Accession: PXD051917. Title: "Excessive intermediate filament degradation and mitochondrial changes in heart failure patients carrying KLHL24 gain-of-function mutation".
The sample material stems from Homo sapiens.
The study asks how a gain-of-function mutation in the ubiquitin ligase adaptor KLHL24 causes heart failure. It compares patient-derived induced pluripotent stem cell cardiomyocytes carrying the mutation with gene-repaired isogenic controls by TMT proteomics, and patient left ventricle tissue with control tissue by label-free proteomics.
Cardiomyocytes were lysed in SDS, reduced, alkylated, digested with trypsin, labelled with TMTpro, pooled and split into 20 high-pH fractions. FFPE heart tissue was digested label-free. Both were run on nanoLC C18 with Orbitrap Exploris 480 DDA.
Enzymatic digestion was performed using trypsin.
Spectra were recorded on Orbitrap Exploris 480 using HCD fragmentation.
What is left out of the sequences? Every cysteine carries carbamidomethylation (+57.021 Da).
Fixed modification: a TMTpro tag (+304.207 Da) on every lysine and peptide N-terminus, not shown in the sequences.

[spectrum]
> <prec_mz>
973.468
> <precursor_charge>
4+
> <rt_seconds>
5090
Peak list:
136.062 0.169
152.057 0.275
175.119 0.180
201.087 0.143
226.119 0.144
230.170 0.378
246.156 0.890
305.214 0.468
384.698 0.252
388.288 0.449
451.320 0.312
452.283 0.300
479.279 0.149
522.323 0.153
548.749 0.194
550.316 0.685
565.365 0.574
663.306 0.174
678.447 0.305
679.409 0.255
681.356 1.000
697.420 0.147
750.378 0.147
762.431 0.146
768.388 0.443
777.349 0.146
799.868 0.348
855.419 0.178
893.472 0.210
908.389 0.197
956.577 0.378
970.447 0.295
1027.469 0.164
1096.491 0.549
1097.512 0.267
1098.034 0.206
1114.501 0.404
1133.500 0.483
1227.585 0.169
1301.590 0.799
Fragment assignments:
y1	175.119
y2	246.156
y7	663.306
y8	777.349
y9	908.389
y11	1133.500
y13	1301.590
b2	479.279
b3	550.316
b4	681.356
b5	768.388
b6	855.419
b7	970.447
b8	1027.469
b9	1114.501
b10	1227.585
b5-H2O	750.378
b9-H2O	1096.491
a3	522.323
int(AE)	201.087
int(PQ)	226.119
int(AEEK)	762.431
tag ion	305.214
Interpretation: SSAMSSDGSLAENGVMAEEKPAPQMNGSTGDAR
Posterior probability: 99%
Elemental formula: C145[13C]14H262N42[15N]4O60S3 | Monoisotopic mass: 3889.8378 Da | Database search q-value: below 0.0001 | From protein: Constitutive coactivator of PPAR-gamma-like protein 1 (FAM120A, Q9NZB2) | Residues: 1040-1072 | Species: Homo sapiens | Residues whose order the peaks leave open: S1-S2, A11-K20, P21-A22, P23-Q24, G27-D31